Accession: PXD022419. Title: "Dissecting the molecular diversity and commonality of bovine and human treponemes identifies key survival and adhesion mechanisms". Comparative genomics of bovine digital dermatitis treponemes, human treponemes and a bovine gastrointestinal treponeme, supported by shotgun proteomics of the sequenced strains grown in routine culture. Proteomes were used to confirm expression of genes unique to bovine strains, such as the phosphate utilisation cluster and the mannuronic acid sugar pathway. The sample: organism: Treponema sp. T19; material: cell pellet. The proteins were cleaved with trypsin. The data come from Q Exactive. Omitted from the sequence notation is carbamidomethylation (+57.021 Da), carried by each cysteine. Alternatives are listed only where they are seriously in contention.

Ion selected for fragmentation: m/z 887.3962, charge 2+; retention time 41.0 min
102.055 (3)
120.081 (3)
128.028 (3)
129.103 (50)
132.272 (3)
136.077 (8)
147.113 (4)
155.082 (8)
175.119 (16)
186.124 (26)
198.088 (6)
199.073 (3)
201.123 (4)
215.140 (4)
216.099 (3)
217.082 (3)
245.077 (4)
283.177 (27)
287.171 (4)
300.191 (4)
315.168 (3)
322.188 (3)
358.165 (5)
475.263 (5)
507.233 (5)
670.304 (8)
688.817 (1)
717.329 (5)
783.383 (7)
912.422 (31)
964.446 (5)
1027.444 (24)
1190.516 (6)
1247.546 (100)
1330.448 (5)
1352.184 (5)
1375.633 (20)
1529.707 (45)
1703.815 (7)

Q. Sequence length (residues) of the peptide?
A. Residue count: 15.

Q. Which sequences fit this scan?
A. EDPGKGYDELYCATR
Assignment confidence: almost certain
Other contenders: n/a

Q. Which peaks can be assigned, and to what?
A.
y(10): 1247.55
y(13): 1529.71
y(7): 912.42
internal PGK: 283.18
internal GK: 186.12
y(8): 1027.44
y(11): 1375.63
y(1): 175.12
Y immonium: 136.08
y(5): 670.30
internal PG: 155.08
y(6): 783.38
y(9): 1190.52
y(4): 507.23
b(2): 245.08
a(1): 102.06
a(2): 217.08